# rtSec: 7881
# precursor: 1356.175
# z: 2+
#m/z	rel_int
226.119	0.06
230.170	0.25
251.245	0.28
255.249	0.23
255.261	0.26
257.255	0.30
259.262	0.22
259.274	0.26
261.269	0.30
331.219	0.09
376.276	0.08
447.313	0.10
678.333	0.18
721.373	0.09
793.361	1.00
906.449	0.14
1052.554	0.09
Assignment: [+229.1629]-TTMDDLPQPTGSWQEGYQAK[+229.1629] (good, 90%)
Elemental formula: C113[13C]8H185N27[15N]2O39S
Calculated monoisotopic mass: 2710.3314 Da
Cleavages seen: 7 of 19
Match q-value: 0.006
Source protein: Deltamethrin resistance protein prag01 domain-containing protein (MGAL_10B012472, A0A8B6CSF1)
Location: 40-59
Measured neutral mass: 2710.335 Da
Stretches of unproven order: T2-D4, P7-W13, Q14-Q18
Fragment annotation:
- 793.36: b5
- 230.17: whole tag
- 678.33: b4
- 906.45: b6
- 447.31: y2
- 1052.55: y7
- 331.22: b1
- 376.28: y1
- 226.12: int. PQ

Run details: The sample was prepared from Mytilus galloprovincialis. Recorded for this sample: material: oocytes; multiplexed conditions: seawater control, DMSO 1.5 M, ethylene glycol 1.5 M, each cryoprotectant with flash freezing or monitored slow freezing; fraction: 4. The digesting enzyme was trypsin. Tandem mass spectra were obtained on LTQ Orbitrap Elite.